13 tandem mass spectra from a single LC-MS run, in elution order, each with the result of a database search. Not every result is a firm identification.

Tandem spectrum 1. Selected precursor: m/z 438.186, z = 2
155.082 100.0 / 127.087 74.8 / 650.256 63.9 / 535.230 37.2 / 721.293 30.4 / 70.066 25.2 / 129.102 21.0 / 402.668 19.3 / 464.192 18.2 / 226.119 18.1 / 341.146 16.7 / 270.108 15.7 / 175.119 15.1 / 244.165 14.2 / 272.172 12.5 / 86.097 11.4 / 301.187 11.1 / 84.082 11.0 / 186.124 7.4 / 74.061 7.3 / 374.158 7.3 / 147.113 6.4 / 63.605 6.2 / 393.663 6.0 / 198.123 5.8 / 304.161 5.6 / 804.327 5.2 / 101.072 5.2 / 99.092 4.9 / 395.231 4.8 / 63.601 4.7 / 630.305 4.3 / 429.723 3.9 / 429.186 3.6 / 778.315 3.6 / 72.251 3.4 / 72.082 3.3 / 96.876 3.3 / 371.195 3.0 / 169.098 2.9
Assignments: y1 +R 175.119, y2 +E 304.161, y3 +C[Carbamidomethyl] 464.192, y4 +A 535.230, y5 +D 650.256, y6 +A 721.293, y7 +G 778.315, b2 +[Delta:H(2)C(2)]-AG 155.082, b3 +A 226.119, b4 +D 341.146, a1 70.066, a2 127.087, a3 198.123, parent-H2O²⁺ 429.186
Interpretation: [Delta:H(2)C(2)]-AGADAC[Carbamidomethyl]ER
Confidence in the match: 85%
Also possible: none of these - 15%
Share of listed intensity explained: 67% | Observed mass: 874.357 Da

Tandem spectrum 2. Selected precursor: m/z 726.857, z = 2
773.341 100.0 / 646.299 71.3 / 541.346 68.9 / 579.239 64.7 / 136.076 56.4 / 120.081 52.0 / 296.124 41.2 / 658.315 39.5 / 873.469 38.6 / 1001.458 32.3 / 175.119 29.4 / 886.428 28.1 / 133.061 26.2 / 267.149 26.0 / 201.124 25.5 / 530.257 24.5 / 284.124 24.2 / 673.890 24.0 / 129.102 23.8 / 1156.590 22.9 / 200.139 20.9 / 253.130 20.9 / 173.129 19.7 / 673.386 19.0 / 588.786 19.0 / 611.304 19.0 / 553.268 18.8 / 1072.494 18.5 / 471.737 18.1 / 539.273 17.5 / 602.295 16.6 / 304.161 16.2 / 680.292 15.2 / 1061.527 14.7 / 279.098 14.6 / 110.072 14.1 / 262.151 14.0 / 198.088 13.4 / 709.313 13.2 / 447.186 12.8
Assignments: y1 +N 133.061, y2 +Y 296.124, y5 +PGE 579.239, y6 +T 680.292, b2 +VT 201.124, b8 873.469, b11 +PGE 1156.590, y2-NH3 279.098, a2 173.129, int. PGE 284.124, int. PGEY 447.186, imm. Y 136.076
Interpretation: VTVSKQETPGEYN isolated at M+1
Confidence in the match: 85%
Also possible: none of these - 15%
Share of listed intensity explained: 31% | Observed mass: 1451.699 Da (M+1 peak)

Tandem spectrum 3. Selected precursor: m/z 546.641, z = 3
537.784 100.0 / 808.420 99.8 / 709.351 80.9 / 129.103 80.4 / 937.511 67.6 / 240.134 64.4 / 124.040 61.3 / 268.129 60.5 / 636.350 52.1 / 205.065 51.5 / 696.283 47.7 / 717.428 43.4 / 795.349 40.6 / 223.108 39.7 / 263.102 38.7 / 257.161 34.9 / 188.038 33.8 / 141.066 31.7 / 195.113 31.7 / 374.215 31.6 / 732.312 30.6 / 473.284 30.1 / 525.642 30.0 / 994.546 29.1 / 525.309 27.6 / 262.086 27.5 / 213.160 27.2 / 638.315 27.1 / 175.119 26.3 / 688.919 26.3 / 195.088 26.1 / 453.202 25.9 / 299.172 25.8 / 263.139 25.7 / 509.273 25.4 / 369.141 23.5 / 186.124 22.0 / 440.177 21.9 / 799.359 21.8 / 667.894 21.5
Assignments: y9 937.511, y12²⁺ +LVK[Carbamidomethyl] 667.894, y13²⁺ +V 717.428, b2 +GM[Oxidation] 205.065, y1-H2O 129.103, b2-CH4SO 141.066, b3-CH4SO 240.134, parent-CH4SO³⁺ 525.309, parent-CH4SO³⁺ iso1 525.642
Interpretation: GM[Oxidation]VLVK[Carbamidomethyl]PGSITPHTK
Confidence in the match: 35%
Also possible: none of these - 65%
Observed mass: 1636.901 Da

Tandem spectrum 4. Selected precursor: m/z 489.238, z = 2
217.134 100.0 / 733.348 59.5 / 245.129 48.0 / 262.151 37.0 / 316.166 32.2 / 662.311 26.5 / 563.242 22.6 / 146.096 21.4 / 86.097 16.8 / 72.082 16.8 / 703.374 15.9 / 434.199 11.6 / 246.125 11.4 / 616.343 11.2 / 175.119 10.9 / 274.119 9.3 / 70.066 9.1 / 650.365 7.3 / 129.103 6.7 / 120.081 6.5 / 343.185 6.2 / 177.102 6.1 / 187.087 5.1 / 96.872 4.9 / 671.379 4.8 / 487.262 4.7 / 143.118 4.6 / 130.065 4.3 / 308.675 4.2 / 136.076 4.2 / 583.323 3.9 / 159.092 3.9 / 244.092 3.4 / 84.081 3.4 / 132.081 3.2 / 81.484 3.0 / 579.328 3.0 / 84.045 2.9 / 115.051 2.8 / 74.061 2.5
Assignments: y1 +R 175.119, y2 +S 262.151, y4 +GD 434.199, y5 +E 563.242, y6 +V 662.311, y7 +A 733.348, b2 +[Delta:H(2)C(2)]-AF 245.129, b3 +A 316.166, a1 70.066, a2 217.134, imm. V 72.082, imm. E-H2O 84.045, imm. F 120.081
Interpretation: [Delta:H(2)C(2)]-AFAVEGDSR
Confidence in the match: 80%
Also possible: none of these - 20%
Observed mass: 976.461 Da

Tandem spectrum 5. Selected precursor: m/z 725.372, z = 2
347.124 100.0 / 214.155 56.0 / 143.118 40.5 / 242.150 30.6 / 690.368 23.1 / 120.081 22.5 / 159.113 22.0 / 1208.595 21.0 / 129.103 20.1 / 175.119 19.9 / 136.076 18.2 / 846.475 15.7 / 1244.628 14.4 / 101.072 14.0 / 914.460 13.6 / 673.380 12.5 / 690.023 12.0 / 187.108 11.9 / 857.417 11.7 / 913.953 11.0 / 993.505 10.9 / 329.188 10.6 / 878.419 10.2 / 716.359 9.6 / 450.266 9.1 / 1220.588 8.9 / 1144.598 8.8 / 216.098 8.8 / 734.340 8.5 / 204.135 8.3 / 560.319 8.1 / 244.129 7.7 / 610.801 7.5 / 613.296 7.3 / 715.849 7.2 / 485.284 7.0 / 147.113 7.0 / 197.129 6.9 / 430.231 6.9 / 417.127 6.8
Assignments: y1 +R 175.119, y8 846.475, y9 +M[Oxidation] 993.505, y11 +SQ 1208.595, b2 +[Carbamidomethyl]-LA 242.150, y11-CH4SO 1144.598, a1 143.118, a2 214.155, parent-H2O²⁺ 716.359, imm. Q 101.072
Interpretation: [Carbamidomethyl]-LASQM[Oxidation]GVDLSTVR
Confidence in the match: 70%
Also possible: none of these - 30%
Observed mass: 1448.729 Da

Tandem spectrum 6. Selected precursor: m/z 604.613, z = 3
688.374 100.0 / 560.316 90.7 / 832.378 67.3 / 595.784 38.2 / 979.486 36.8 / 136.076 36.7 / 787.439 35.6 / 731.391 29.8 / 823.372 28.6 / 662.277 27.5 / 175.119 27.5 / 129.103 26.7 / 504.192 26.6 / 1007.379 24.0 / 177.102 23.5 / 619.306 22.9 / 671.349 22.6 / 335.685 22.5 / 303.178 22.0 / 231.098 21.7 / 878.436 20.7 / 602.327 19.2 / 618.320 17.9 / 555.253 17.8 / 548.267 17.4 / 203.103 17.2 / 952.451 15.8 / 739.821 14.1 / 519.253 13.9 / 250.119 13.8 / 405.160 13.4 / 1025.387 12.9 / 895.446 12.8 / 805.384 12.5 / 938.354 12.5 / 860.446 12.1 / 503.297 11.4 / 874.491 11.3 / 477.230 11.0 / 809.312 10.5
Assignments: y1 +R 175.119, y2 +Q 303.178, y4 +SI 503.297, y5 +G 560.316, y6 +Q 688.374, y7 +V 787.439, b6 662.277, b7 +M[Oxidation] 809.312, b8 +E 938.354, b9 +S 1025.387, y6-NH3 671.349, y6-H2O²⁺ 335.685, b9-H2O 1007.379, a1 177.102
Interpretation: [Carbamidomethyl]-FPSASDM[Oxidation]ESVQGSIQR
Confidence in the match: 55%
Also possible: FPSASD[Carbamidomethyl]M[Oxidation]ESVQGSIQR - 5%; none of these - 40%
Observed mass: 1810.817 Da

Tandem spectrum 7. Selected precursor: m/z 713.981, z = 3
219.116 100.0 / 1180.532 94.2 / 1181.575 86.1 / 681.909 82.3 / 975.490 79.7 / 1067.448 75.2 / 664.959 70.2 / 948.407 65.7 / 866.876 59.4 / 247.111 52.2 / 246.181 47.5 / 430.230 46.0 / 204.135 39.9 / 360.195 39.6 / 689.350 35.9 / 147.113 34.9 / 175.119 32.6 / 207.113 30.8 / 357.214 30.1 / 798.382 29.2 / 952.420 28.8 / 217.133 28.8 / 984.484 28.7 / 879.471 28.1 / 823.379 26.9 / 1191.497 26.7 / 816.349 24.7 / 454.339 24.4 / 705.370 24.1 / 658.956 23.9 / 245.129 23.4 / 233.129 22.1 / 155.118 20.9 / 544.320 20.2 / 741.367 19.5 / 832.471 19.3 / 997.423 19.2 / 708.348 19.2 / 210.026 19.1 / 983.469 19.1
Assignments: y1 +K 147.113, y2 +G 204.135, y4 +PE 430.230, y7 +SAT 689.350, y15²⁺ 816.349, y16²⁺ +T 866.876, y17²⁺ +Y 948.407, y18³⁺ +P 664.959, b2 +FP 245.129, a2 217.133
Interpretation: FPYTTQMEGPNYSATPEGK + a sodium ion in place of a proton (+21.982 Da) (site open)
Confidence in the match: 40%
Also possible: none of these - 60%
Observed mass: 2138.921 Da

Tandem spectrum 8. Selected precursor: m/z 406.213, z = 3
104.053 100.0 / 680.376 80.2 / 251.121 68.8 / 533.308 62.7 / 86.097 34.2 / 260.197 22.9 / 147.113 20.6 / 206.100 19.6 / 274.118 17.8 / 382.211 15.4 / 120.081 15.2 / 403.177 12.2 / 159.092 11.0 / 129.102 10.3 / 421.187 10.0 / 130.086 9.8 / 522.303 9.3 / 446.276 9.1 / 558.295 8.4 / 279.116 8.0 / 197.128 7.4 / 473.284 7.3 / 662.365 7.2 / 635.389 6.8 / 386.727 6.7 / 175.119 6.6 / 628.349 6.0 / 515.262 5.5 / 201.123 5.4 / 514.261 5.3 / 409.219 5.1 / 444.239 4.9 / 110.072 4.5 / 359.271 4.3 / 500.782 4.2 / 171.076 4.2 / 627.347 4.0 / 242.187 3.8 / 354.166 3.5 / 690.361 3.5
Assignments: y1 +R 175.119, y3 +FS 409.219, y4 +L 522.303, y5 +L 635.389, y6²⁺ +H 386.727, y7²⁺ +D 444.239, y8²⁺ +I 500.782, y9²⁺ +D 558.295, imm. L/I 86.097, imm. H 110.072, imm. F 120.081
Interpretation: TDIDHLLFSR
Confidence in the match: 90%
Share of listed intensity explained: 16% | Observed mass: 1215.617 Da

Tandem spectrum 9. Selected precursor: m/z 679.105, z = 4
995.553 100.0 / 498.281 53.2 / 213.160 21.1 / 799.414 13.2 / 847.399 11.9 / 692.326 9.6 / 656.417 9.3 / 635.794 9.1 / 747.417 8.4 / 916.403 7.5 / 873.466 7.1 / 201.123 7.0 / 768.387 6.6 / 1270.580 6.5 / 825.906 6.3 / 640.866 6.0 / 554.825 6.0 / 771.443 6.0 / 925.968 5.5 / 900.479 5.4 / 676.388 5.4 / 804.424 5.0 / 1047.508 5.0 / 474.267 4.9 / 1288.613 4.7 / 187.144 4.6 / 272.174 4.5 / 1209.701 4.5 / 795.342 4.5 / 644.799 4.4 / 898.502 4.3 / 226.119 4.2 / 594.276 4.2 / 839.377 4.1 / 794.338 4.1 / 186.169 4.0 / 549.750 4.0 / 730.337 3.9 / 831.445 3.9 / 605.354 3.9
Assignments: y4 474.267, b2 +VL 213.160
Interpretation: VLSNLAH[Carbamidomethyl]YGNTSAATIPLMLDEAVR
Confidence in the match: 20%
Also possible: VLSNLAHYGNTSAATIPLM[Carbamidomethyl]LDEAVR - 10%; none of these - 70%
Observed mass: 2712.391 Da

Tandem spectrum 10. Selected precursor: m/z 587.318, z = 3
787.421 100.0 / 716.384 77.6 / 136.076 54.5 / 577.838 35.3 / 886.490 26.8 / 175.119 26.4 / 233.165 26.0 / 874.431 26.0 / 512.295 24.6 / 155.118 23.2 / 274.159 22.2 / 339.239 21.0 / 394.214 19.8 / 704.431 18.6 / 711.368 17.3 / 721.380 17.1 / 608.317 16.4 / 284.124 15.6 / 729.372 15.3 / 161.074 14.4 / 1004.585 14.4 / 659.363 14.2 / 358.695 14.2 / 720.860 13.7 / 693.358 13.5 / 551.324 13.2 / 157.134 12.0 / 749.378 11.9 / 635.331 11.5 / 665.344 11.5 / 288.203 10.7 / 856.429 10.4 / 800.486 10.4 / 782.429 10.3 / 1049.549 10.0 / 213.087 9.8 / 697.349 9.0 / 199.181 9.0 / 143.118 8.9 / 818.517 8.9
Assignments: no assignments
Interpretation: unidentified
Observed mass: 1758.932 Da

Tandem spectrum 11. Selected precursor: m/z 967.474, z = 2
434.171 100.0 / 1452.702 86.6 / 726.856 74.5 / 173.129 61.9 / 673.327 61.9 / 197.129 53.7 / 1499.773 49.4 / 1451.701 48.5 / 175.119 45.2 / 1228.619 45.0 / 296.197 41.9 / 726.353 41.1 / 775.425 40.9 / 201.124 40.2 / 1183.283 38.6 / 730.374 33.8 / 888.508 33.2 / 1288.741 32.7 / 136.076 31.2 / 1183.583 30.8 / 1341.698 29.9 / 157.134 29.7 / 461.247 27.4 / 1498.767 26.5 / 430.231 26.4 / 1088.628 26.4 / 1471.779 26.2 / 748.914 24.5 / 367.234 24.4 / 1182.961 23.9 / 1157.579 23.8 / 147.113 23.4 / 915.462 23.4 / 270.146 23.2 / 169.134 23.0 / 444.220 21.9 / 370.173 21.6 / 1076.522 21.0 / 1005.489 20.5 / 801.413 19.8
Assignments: y5 434.171, b14 1498.767, y5-CH4SO 370.173, b14 iso1 1499.773
Interpretation: GRMEELTGGLNLNLPGM[Oxidation]GG isolated at M+2
Confidence in the match: 35%
Also possible: GRMEELTGGLNLNLP[Oxidation]GMGG isolated at M+2 - 20%; none of these - 45%
Observed mass: 1932.933 Da (M+2 peak)

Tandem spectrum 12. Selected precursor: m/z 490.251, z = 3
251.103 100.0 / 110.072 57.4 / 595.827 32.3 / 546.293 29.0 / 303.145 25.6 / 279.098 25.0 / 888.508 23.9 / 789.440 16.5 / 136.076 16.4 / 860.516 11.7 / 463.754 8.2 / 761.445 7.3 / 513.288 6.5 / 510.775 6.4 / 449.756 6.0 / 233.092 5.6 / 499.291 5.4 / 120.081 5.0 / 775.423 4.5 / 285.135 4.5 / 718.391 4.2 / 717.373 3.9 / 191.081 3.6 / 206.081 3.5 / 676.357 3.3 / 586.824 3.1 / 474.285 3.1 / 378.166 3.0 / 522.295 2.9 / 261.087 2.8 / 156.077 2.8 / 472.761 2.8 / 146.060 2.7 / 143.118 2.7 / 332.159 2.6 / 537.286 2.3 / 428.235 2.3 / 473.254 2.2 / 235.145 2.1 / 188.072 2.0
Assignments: y2 +HF 303.145, y4 +GI 473.254, y6 +PF 717.373, y8²⁺ +FR 510.775, y9²⁺ +A 546.293, y10²⁺ +V 595.827, b2 +DY 279.098, b3 +V 378.166, y2-H2O 285.135, b2-H2O 261.087, a2 251.103, int. VAFR 474.285, imm. H 110.072, imm. F 120.081, imm. Y 136.076
Interpretation: DYVAFRPFGIHF
Confidence in the match: 99%
Share of listed intensity explained: 70% | Observed mass: 1467.731 Da

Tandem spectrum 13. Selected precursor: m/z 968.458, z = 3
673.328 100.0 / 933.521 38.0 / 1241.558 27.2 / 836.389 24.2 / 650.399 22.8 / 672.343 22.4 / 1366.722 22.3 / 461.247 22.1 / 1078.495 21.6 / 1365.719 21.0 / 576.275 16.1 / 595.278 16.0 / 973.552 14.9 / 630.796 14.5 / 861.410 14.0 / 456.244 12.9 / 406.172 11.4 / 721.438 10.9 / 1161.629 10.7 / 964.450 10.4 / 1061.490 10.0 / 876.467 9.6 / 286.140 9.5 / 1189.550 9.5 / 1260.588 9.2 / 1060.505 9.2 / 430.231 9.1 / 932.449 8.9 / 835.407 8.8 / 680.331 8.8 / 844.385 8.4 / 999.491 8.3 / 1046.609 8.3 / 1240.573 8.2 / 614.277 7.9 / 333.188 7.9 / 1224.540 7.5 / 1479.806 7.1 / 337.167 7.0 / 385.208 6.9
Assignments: y4 430.231, y9 999.491, b7 876.467, y11-H2O 1240.573, y11-NH3 1241.558, y21-H2O²⁺ 1224.540
Interpretation: [Delta:H(2)C(2)]-VLQAFQYVQSNPDEVC[Carbamidomethyl]PANWTPGEK
Confidence in the match: 25%
Also possible: none of these - 75%
Observed mass: 2902.352 Da

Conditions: Conditions of this sample: organism: Synechococcus; treatment: cyanophage infection. Digestion enzyme: trypsin. Spectra were acquired by HCD fragmentation; the instrument was Q Exactive.